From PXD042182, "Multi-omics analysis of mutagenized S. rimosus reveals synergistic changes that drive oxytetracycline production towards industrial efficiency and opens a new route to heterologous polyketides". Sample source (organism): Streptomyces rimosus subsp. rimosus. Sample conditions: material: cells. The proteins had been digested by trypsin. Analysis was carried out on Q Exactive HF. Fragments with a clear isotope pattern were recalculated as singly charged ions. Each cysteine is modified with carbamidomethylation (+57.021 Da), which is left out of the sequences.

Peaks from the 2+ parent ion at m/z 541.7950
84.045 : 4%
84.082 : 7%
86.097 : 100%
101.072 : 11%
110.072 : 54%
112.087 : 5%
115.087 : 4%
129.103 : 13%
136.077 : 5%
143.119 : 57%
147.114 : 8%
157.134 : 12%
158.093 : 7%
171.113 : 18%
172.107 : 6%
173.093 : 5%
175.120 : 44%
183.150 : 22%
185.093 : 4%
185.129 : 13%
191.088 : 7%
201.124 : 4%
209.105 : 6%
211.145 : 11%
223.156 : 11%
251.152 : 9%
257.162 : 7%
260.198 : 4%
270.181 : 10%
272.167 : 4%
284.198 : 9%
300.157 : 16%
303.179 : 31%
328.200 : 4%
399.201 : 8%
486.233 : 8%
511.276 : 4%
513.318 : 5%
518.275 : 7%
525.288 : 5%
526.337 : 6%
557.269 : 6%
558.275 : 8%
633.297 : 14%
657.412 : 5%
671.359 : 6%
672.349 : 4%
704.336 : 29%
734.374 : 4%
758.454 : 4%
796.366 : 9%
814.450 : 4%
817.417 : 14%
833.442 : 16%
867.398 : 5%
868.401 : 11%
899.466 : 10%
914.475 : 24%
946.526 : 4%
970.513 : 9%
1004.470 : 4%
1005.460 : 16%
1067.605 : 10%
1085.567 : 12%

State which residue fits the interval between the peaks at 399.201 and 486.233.
The gap is 87.032, which matches serine (S), residue mass 87.032.

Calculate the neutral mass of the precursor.
Mass (neutral) 1081.575 Da, computed as (m/z − 1.00728) × 2.

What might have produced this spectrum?
IADLLASHDK
Confidence in the match: very strong, 99%

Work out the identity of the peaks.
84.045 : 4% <?>
84.082 : 7% <Imm-K-NH3>
86.097 : 100% <Imm-L/I>
101.072 : 11% <?>
110.072 : 54% <Imm-H>
112.087 : 5% <?>
115.087 : 4% <?>
129.103 : 13% <y(1)-H2O>
136.077 : 5% <?>
143.119 : 57% <?>
147.114 : 8% <y(1)>
157.134 : 12% <a(2)>
158.093 : 7% <?>
171.113 : 18% <?>
172.107 : 6% <?>
173.093 : 5% <?>
175.120 : 44% <?>
183.150 : 22% <?>
185.093 : 4% <?>
185.129 : 13% <b(2)>
191.088 : 7% <?>
201.124 : 4% <?>
209.105 : 6% <?>
211.145 : 11% <?>
223.156 : 11% <?>
251.152 : 9% <?>
257.162 : 7% <?>
260.198 : 4% <?>
270.181 : 10% <?>
272.167 : 4% <?>
284.198 : 9% <?>
300.157 : 16% <b(3)>
303.179 : 31% <?>
328.200 : 4% <?>
399.201 : 8% <y(3)>
486.233 : 8% <y(4)>
511.276 : 4% <?>
513.318 : 5% <?>
518.275 : 7% <?>
525.288 : 5% <?>
526.337 : 6% <?>
557.269 : 6% <y(5)>
558.275 : 8% <?>
633.297 : 14% <?>
657.412 : 5% <?>
671.359 : 6% <?>
672.349 : 4% <?>
704.336 : 29% <?>
734.374 : 4% <?>
758.454 : 4% <?>
796.366 : 9% <?>
814.450 : 4% <?>
817.417 : 14% <?>
833.442 : 16% <?>
867.398 : 5% <?>
868.401 : 11% <?>
899.466 : 10% <?>
914.475 : 24% <?>
946.526 : 4% <?>
970.513 : 9% <?>
1004.470 : 4% <?>
1005.460 : 16% <?>
1067.605 : 10% <?>
1085.567 : 12% <?>

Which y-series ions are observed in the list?
y1, y3, y4 and y5.